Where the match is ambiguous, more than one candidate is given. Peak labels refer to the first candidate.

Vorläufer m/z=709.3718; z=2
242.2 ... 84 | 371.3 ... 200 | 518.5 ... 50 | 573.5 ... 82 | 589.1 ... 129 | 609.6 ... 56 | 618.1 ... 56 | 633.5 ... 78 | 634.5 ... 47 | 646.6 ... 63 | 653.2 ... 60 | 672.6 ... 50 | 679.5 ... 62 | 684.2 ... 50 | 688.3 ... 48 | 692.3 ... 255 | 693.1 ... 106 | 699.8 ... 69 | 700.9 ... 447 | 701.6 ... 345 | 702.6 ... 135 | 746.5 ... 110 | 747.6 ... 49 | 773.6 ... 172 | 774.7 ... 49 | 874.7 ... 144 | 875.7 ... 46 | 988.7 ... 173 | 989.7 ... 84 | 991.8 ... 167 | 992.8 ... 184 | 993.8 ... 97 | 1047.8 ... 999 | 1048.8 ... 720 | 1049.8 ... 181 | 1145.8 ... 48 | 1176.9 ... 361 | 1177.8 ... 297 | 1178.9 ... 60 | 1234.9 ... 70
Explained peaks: [(518.5, "y5"), (633.5, "y6"), (746.5, "y7"), (1047.8, "y10"), (1176.9, "y11"), (589.1, "y11²⁺"), (653.2, "y12²⁺"), (242.2, "b2"), (371.3, "b3"), (672.6, "b6"), (747.6, "y7 13C"), (1048.8, "y10 13C"), (1177.8, "y11 13C")]
Best candidate: LQEPGFLDSVANK - 0.99
Mods: none; Theoretical neutral mass: 1416.7249 Da; Precursor mass error: +2.9 ppm; Bonds covered: 6 of 12; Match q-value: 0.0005; Organism: Selaginella moellendorffii; Residues the ladder does not order: P4-F6, S9-K13

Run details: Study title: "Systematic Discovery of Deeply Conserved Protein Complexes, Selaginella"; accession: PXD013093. Sampled organism(s): Selaginella moellendorffii. Recorded for this sample: run type: fraction series; material: green tissue; extract: native protein extract, size exclusion chromatography; fraction: SEC fraction 23. Proteins were subjected to digestion with trypsin. The spectra were recorded on Orbitrap Fusion Lumos. MS2 resolution: low (0.5 m/z tolerance).